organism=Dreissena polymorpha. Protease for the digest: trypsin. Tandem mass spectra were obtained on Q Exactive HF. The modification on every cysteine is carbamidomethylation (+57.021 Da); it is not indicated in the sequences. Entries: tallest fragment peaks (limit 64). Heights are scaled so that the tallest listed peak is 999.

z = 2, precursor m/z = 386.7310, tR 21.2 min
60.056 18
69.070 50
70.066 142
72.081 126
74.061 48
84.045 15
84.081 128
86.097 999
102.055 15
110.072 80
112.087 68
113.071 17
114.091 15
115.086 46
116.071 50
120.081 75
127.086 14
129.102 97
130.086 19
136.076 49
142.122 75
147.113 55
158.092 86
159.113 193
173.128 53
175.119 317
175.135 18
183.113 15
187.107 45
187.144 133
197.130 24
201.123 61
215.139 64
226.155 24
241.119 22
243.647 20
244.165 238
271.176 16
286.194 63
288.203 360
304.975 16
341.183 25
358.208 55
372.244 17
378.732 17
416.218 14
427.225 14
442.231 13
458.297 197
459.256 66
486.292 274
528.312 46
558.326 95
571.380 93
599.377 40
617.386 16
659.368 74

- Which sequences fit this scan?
  ITVTNPK, probability 99%

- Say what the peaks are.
  147.113 y1 | 244.165 y2 | 358.208 y3 | 459.256 y4 | 558.326 y5 | 659.368 y6 | 215.139 b2 | 129.102 y1-H2O | 130.086 y1-NH3 | 226.155 y2-H2O | 341.183 y3-NH3 | 442.231 y4-NH3 | 197.130 b2-H2O | 187.144 a2 | 173.128 internal TV-CO | 183.113 internal TV-H2O | 201.123 internal TV | 70.066 P immonium | 72.081 V immonium | 74.061 T immonium | 84.081 K-NH3 immonium | 86.097 L/I immonium